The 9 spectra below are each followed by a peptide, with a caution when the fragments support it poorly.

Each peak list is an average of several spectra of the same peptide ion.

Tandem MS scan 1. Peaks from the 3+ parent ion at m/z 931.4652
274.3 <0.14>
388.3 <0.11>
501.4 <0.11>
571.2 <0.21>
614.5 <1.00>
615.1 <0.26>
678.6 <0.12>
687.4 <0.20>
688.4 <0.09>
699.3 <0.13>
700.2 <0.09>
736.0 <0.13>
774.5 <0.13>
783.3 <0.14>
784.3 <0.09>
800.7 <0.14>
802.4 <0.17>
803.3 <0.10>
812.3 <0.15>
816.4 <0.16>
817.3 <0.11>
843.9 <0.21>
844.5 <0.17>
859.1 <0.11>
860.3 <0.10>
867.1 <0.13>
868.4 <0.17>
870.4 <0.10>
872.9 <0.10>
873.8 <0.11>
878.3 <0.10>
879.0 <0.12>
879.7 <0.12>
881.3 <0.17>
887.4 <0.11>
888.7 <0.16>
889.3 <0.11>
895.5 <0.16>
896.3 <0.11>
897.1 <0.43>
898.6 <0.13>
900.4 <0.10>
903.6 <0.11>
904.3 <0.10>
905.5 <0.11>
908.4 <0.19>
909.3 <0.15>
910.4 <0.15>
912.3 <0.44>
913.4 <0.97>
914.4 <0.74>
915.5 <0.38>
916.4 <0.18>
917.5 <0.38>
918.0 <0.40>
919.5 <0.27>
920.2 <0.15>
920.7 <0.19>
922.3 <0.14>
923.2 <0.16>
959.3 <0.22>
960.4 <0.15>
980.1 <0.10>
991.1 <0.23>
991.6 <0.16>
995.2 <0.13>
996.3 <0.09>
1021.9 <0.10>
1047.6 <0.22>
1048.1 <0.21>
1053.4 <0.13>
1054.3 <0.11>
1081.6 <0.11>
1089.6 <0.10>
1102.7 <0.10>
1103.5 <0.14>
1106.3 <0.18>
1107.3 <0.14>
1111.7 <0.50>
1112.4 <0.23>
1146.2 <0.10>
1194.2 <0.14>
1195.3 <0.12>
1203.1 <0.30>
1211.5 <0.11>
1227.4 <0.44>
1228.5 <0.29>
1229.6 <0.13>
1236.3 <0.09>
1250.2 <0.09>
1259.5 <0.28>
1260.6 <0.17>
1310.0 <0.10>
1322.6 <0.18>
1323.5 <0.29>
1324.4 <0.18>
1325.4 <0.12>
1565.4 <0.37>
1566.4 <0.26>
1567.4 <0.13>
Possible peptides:
  IQETVQLM[Oxidation]FSEDQPGGSLEWLLQK - almost certain, 99%
Formula: C124H194N30O41S
Bond coverage: 14 of 23
Fragment matches: 614.5: y11++, 1111.7: y19++, 912.3: y7-NH3, 1227.4: y11, 917.5: y16++, 1565.4: b13, 1203.1: b21++, 1228.5: y11 isotope, 1323.5: b23++, 1259.5: b22++, 1566.4: b13 isotope, 991.1: y17++, 1112.4: y10-H2O, 1047.6: y18++, 959.3: b8, 843.9: y15++, 571.2: b5, 687.4: y5, 1322.6: b11, 1106.3: b9, 816.4: y6, 888.7: b16++, 812.3: b7, 960.4: b8 isotope, 1107.3: b9 isotope, 783.3: b13++, 699.3: b6, 1053.4: b19++, 736.0: y13++, 1211.5: y21++, 817.3: y6 isotope, 688.4: y5 isotope

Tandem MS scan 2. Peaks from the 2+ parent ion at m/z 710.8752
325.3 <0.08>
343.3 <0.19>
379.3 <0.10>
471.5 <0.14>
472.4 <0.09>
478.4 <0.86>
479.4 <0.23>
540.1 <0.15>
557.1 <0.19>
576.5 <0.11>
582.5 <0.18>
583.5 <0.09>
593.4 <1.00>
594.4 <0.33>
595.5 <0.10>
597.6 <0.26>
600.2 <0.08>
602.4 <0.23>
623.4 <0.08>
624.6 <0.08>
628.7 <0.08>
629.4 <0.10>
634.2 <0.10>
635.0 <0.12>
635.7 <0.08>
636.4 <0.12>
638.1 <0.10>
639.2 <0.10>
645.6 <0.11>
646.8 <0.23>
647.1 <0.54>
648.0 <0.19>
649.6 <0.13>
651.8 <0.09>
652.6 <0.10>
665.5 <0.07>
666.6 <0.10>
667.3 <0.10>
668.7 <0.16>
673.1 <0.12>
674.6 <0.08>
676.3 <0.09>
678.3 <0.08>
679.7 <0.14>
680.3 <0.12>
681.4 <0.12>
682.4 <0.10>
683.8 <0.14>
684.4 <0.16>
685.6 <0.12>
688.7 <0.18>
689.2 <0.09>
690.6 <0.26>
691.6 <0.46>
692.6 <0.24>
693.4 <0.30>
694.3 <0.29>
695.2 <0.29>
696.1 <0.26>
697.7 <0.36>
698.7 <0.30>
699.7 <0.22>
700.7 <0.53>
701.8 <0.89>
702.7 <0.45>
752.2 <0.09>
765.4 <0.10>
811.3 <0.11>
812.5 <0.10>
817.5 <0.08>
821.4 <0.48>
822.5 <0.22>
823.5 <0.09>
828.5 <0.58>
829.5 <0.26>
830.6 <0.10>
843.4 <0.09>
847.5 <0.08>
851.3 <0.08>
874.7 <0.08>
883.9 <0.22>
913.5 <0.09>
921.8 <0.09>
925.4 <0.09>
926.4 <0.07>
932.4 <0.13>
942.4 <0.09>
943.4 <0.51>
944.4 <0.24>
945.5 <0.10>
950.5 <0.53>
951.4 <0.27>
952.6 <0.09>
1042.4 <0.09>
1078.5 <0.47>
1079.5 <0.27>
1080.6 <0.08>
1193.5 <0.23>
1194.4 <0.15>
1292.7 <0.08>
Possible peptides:
  KVDKELDDVFGR - almost certain, 99%
Formula: C62H101N17O21
Bond coverage: 8 of 11
Protein's organism: Rattus norvegicus
Fragment matches: 593.4: y5, 701.8: prec-H2O++, 478.4: y4, 828.5: b7, 647.1: y11++, 950.5: y8, 943.4: b8, 821.4: y7, 1078.5: y9, 594.4: y5 isotope, 951.4: y8 isotope, 1079.5: y9 isotope, 829.5: b7 isotope, 944.4: b8 isotope, 479.4: y4 isotope, 1193.5: y10, 822.5: y7 isotope, 343.3: b3, 582.5: b5-H2O, 1194.4: y10 isotope, 471.5: b4, 379.3: y3, 925.4: b8-H2O, 583.5: b5-H2O isotope, 325.3: b3-H2O, 1292.7: y11, 600.2: b5

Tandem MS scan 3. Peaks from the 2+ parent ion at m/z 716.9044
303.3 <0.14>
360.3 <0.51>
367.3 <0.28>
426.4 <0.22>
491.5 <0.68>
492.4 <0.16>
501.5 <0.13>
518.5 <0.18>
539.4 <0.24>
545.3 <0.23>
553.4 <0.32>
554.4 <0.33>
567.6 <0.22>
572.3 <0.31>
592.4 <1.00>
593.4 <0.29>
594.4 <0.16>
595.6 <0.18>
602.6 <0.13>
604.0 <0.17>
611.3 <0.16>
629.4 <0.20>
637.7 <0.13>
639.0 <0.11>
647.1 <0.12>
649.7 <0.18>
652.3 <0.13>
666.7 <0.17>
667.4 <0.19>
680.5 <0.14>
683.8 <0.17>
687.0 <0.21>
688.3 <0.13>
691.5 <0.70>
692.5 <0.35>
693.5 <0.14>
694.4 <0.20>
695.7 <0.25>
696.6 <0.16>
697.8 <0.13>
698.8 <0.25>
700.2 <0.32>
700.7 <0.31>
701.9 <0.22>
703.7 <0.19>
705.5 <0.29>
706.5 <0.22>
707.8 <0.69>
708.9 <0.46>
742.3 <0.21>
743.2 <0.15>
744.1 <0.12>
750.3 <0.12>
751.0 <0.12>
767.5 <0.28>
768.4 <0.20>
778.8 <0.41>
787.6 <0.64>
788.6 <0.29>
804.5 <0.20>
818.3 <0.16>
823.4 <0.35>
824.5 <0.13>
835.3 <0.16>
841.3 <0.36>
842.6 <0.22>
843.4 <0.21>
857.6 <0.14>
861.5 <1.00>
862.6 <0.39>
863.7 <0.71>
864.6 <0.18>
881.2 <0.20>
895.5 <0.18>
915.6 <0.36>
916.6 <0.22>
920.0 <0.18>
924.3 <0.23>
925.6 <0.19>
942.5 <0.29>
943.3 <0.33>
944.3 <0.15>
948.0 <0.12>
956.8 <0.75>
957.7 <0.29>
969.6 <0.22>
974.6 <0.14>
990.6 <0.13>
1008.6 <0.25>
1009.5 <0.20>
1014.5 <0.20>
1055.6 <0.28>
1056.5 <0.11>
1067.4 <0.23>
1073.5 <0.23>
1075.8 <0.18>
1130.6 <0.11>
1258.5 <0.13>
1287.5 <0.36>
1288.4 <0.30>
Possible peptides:
  LLMTLGLVTMGQR - almost certain, 99%
Formula: C62H113N17O17S2
Bond coverage: 9 of 12
Protein's organism: Rattus norvegicus
Fragment matches: 861.5: y8, 592.4: y5, 691.5: y6, 707.8: prec-H2O++, 491.5: y4, 360.3: y3, 862.6: y8 isotope, 692.5: y6 isotope, 554.4: b5-H2O, 572.3: b5, 593.4: y5 isotope, 1055.6: b10-H2O, 804.5: y7, 629.4: b6, 1075.8: y10, 492.4: y4 isotope, 303.3: y2, 974.6: y9, 1056.5: b10-H2O isotope, 1130.6: b11

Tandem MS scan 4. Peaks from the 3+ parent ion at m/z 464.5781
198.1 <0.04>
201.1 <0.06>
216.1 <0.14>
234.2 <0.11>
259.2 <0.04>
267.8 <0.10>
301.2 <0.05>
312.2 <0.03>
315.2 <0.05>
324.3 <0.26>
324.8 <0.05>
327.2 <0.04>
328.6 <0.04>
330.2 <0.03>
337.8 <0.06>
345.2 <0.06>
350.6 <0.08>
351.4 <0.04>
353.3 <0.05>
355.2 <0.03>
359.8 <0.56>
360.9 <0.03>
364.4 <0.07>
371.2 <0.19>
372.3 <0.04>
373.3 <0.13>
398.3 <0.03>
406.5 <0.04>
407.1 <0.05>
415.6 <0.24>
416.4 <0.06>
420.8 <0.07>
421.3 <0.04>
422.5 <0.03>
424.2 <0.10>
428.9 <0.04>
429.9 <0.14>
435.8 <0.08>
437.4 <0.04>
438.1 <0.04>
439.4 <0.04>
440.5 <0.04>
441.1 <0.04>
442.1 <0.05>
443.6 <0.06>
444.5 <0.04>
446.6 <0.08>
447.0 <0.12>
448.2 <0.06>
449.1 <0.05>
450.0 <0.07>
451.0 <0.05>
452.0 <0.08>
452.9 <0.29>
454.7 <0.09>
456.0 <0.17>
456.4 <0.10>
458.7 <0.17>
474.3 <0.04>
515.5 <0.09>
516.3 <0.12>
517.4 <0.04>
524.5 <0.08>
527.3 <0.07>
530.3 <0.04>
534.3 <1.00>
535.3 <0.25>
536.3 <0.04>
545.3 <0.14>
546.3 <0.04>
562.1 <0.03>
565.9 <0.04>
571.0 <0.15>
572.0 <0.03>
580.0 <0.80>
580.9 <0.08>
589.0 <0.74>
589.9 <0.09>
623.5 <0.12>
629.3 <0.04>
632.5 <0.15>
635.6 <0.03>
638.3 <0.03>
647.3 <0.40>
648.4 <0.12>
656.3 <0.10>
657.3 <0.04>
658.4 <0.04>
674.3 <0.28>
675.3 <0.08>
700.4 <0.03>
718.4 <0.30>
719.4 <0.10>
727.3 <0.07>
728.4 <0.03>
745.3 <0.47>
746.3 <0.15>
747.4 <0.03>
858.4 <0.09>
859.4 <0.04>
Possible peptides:
  GTM[Oxidation]EVLVLGNQSK - highly likely, 90%
Formula: C58H102N16O21S
Bond coverage: 4 of 12
Fragment matches: 534.3: b5, 580.0: b11++, 745.3: y7, 647.3: b6, 535.3: b5 isotope, 571.0: b11-H2O++, 216.1: y2-H2O, 429.9: y8++, 373.3: y7++, 648.4: b6 isotope, 623.5: b12++, 234.2: y2, 858.4: y8

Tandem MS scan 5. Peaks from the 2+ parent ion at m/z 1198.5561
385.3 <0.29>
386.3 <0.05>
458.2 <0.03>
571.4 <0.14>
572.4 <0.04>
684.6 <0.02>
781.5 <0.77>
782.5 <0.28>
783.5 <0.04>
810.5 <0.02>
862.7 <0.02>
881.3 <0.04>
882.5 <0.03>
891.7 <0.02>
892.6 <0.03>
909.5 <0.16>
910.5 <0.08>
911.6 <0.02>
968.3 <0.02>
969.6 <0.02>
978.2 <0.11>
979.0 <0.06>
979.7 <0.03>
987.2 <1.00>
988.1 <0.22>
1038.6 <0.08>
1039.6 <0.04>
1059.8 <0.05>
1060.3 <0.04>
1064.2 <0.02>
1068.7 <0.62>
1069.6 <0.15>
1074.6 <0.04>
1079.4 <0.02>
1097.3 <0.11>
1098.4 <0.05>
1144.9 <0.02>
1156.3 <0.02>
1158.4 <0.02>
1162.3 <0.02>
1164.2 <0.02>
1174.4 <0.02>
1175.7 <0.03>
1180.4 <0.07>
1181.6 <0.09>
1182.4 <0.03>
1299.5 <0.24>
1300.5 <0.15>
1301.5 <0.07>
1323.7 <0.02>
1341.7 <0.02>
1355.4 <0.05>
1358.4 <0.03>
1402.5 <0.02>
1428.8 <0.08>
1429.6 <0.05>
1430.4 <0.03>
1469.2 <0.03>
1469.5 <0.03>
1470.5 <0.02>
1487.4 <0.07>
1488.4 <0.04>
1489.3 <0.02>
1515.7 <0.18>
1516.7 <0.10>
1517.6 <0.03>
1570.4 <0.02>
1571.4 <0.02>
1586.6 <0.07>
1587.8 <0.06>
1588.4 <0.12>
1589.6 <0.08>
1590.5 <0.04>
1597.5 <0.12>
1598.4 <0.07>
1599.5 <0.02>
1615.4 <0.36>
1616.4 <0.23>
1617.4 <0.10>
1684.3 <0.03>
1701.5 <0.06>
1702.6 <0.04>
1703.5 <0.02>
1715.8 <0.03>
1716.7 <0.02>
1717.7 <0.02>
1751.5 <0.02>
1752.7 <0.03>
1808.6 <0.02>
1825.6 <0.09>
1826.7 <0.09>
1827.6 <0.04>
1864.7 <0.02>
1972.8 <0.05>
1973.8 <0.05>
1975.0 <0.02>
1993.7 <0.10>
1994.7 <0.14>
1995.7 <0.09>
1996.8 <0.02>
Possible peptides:
  LFYPC[Carbamidomethyl]EASETC[Carbamidomethyl]EQPLWIPR - almost certain, 99%
Formula: C108H158N26O32S2
Bond coverage: 12 of 18
Protein's organism: Rattus norvegicus
Fragment matches: 987.2: y16++, 781.5: y6, 1068.7: y17++, 1615.4: b13, 385.3: y3, 782.5: y6 isotope, 1299.5: y10, 1616.4: b13 isotope, 1515.7: y12, 909.5: y7, 1300.5: y10 isotope, 571.4: y4, 1994.7: b16-NH3, 1597.5: b13-H2O, 978.2: y16-H2O++, 1097.3: b9, 1516.7: y12 isotope, 1993.7: b16-H2O, 1825.6: b15, 1826.7: b15 isotope, 1181.6: y9-NH3, 1995.7: b16-NH3 isotope, 910.5: y7 isotope, 1428.8: y11, 1038.6: y8, 1586.6: y13, 1598.4: b13-H2O isotope, 1487.4: b12, 386.3: y3 isotope, 1973.8: y16 isotope, 1098.4: b9 isotope, 1972.8: y16, 1039.6: y8 isotope, 881.3: b7, 572.4: y4 isotope, 1488.4: b12 isotope, 1715.8: y14, 1182.4: y9-NH3 isotope, 1358.4: b11, 1469.5: b12-H2O, 892.6: y7-NH3, 1808.6: b15-NH3, 1079.4: b9-H2O, 810.5: b6, 1470.5: b12-H2O isotope, 968.3: b8, 1716.7: y14 isotope

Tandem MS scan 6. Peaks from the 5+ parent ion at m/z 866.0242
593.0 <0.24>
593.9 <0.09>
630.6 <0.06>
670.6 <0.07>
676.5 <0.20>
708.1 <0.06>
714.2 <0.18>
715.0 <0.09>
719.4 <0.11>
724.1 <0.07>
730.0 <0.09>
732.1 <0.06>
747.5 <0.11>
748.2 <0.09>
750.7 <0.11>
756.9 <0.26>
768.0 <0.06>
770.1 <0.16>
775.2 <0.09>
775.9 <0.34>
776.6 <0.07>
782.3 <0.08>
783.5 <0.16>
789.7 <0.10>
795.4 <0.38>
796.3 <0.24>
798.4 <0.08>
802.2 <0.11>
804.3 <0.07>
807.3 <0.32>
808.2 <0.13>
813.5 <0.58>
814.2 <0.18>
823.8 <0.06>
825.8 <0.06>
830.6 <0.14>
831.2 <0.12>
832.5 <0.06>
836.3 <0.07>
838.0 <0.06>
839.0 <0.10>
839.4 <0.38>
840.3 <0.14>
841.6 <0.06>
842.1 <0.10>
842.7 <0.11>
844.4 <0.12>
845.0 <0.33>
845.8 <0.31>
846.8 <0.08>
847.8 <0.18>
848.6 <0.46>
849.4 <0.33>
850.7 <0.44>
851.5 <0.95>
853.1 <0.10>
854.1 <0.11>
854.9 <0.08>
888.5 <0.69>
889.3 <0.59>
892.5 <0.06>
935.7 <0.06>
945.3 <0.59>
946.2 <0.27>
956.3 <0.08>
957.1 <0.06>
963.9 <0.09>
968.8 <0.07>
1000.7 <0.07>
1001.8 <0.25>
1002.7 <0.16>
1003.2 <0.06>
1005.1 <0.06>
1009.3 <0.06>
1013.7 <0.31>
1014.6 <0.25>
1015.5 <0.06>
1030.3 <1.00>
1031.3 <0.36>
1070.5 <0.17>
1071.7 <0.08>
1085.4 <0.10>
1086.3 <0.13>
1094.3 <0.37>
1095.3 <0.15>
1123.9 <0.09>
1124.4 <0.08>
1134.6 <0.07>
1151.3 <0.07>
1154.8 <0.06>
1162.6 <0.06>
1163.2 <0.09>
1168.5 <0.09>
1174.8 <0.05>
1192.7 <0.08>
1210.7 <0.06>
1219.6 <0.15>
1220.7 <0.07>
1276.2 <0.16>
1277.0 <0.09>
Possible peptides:
  NHGDSPHSPDASYEAMSQDLQGLLPQLGLVPSVLVGHSMGGK - highly likely, 90%
Formula: C186H293N53O62S2
Bond coverage: 8 of 41
Fragment matches: 1030.3: y21++, 888.5: y18++, 945.3: y19++ or y28+++, 813.5: b23+++, 848.6: y25+++ or b16++, 1094.3: y22++, 775.9: b22+++ or y16++, 1001.8: y20++, 1070.5: b20++, 1276.2: b24++, 783.5: b15++, 1219.6: b23++, 1168.5: y12, 1163.2: b22++, 1134.6: b21++, 832.5: b8

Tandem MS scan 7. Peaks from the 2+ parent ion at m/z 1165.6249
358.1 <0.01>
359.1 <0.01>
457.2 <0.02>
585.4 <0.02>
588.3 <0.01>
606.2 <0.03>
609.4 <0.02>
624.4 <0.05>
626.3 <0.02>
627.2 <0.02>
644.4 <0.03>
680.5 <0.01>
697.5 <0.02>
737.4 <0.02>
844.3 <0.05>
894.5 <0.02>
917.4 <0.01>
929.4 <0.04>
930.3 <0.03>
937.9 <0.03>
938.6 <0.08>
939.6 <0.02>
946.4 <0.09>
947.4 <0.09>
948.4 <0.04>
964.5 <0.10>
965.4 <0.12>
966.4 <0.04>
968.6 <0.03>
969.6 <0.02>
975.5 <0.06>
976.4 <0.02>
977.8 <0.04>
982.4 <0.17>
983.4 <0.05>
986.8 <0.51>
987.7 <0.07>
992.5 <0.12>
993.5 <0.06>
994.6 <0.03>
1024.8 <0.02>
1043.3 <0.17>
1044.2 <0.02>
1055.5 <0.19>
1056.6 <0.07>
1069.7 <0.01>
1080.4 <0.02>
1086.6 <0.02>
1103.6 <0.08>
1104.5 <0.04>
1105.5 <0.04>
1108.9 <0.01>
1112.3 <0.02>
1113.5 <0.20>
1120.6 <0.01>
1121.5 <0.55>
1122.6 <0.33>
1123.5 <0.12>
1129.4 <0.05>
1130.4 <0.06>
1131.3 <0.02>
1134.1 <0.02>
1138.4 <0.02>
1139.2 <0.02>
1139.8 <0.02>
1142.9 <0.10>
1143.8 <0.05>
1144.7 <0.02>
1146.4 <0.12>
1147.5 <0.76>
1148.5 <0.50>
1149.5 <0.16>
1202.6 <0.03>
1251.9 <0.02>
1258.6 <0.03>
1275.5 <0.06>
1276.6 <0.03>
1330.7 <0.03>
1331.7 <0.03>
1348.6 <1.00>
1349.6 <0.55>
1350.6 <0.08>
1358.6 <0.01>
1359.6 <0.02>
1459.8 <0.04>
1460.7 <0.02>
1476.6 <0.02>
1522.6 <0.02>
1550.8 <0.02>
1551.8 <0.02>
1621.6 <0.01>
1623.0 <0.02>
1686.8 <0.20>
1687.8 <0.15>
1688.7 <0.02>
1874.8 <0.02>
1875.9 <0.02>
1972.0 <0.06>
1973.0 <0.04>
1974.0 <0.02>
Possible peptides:
  NMLPSTPLQPPVPNLLEDVQK - almost certain, 99%
Formula: C104H172N26O32S
Bond coverage: 8 of 20
Fragment matches: 1348.6: y12, 1349.6: y12 isotope, 986.8: y18++, 1686.8: y15, 1055.5: y9, 982.4: b9, 1043.3: y19++, 1687.8: y15 isotope, 965.4: b9-NH3, 964.5: b9-H2O, 1056.6: y9 isotope, 1275.5: b12, 1972.0: y18, 983.4: b9 isotope, 844.3: y7, 1459.8: y13-NH3, 1973.0: y18 isotope, 966.4: b9-NH3 isotope, 1276.6: b12 isotope, 1331.7: y12-NH3, 937.9: y17++, 644.4: b6, 1330.7: y12-H2O, 1258.6: b12-NH3, 1460.7: y13-NH3 isotope, 894.5: y16++

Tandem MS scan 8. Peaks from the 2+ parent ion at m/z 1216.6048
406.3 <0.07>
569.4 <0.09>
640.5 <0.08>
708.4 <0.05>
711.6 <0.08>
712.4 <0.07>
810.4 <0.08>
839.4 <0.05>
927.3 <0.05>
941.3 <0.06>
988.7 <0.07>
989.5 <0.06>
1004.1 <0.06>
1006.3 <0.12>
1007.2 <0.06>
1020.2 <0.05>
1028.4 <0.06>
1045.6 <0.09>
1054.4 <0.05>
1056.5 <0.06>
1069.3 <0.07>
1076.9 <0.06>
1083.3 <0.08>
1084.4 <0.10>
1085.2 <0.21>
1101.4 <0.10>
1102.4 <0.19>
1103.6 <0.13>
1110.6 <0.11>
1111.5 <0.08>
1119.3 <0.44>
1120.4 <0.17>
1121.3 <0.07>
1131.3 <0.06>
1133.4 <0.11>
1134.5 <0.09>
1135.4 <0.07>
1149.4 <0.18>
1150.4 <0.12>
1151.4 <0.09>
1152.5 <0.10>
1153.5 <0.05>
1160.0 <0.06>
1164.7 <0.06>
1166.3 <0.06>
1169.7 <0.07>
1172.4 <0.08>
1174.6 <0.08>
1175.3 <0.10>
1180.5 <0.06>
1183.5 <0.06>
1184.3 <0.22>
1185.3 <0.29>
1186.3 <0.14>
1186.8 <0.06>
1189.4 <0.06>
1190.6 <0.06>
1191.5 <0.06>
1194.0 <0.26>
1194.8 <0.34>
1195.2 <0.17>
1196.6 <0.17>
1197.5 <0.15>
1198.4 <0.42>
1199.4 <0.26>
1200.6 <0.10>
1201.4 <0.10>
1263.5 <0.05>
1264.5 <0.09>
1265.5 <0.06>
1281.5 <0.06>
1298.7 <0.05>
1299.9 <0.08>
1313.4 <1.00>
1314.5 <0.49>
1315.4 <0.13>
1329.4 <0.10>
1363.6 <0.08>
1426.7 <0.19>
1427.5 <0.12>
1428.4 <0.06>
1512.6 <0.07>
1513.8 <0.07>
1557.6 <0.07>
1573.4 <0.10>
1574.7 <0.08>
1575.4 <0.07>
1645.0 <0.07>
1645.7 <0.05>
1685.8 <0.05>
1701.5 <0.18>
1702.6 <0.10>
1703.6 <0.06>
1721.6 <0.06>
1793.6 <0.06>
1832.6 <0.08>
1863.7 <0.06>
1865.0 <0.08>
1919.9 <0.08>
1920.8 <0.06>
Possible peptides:
  LVNVSSMGAM[Oxidation]IPFQMVAAYASTK - more likely than not, 65%
  LVNVSSM[Oxidation]GAMIPFQMVAAYASTK - less likely, 30%
Too few site-determining ions to place the modification firmly.
Protein's organism: Rattus norvegicus
Fragment matches (top candidate): 1313.4: y12, 1314.5: y12 isotope, 1119.3: b11, 1198.4: b12-H2O, 1102.4: b11-NH3, 1426.7: y13, 1701.5: y16, 1120.4: b11 isotope, 1103.6: b11-NH3 isotope, 1006.3: b10, 1427.5: y13 isotope, 1110.6: y21++, 1702.6: y16 isotope, 1101.4: b11-H2O or y21-H2O++, 810.4: y8, 1363.6: b13, 1832.6: y17, 1069.3: y10, 1721.6: b16, 1007.2: b10 isotope, 1160.0: y22++, 941.3: y9, 1863.7: b18

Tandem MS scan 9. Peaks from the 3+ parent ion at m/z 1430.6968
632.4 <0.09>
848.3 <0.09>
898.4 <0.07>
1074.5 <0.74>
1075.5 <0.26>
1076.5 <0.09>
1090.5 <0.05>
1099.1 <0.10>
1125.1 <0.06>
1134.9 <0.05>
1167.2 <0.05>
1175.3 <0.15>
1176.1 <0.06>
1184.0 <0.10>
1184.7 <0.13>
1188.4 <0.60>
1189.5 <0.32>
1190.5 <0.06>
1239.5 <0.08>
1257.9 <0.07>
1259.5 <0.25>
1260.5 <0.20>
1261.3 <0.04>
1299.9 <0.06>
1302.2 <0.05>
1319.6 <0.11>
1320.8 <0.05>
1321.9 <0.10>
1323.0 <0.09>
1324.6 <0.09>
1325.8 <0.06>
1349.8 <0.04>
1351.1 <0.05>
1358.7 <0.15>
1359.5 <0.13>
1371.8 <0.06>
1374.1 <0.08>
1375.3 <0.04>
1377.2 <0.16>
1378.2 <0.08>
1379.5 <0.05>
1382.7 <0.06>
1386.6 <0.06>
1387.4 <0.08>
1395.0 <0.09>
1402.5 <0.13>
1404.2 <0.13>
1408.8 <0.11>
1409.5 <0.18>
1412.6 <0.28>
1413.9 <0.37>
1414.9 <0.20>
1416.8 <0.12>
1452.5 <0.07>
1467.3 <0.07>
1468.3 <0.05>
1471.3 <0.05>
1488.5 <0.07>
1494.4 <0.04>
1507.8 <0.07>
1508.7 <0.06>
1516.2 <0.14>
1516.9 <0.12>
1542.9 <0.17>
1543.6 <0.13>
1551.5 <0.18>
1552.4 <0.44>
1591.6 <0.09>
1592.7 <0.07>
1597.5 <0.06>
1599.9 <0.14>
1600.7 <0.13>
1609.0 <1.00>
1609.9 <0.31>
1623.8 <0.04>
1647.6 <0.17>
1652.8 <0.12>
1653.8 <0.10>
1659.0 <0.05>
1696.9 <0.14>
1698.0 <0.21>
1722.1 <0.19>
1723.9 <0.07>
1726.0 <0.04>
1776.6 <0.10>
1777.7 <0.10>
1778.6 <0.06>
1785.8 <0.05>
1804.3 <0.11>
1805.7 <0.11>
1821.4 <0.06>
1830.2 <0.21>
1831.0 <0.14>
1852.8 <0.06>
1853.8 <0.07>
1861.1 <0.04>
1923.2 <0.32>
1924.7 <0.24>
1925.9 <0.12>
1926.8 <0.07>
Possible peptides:
  LTVAGGAISKPLTDQTVAESQEAVFEC[Carbamidomethyl]EVANPESEGEWLK - almost certain, 99%
Formula: C186H293N47O67S
Bond coverage: 21 of 39
Fragment matches: 1609.0: b31++, 1074.5: y9, 1188.4: y10, 1923.2: b37++, 1189.5: y10 isotope, 1075.5: y9 isotope, 1259.5: y11, 1924.7: y35++, 1830.2: b35++, 1260.5: y11 isotope, 1722.1: b33++, 1551.5: b30++, 1647.6: y14, 1542.9: b30-H2O++, 1358.7: y12, 1599.9: b31-H2O++, 1696.9: y30++, 1516.2: b29++, 1359.5: y12 isotope, 1402.5: b27++, 1652.8: b17, 1319.6: y23++, 1804.3: y32++, 1653.8: b17 isotope, 1776.6: y15, 1184.0: b24++, 1099.1: b22++, 1777.7: y15 isotope, 848.3: y7, 1324.6: b14, 1591.6: y28++, 632.4: y5, 1723.9: b18, 898.4: b10, 1853.8: b19 isotope, 1852.8: b19, 1861.1: y33++

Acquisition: Sample origin: Rattus norvegicus. The experiment used CID for fragmentation. Fragments were measured at unit resolution, so match them within 0.5 m/z.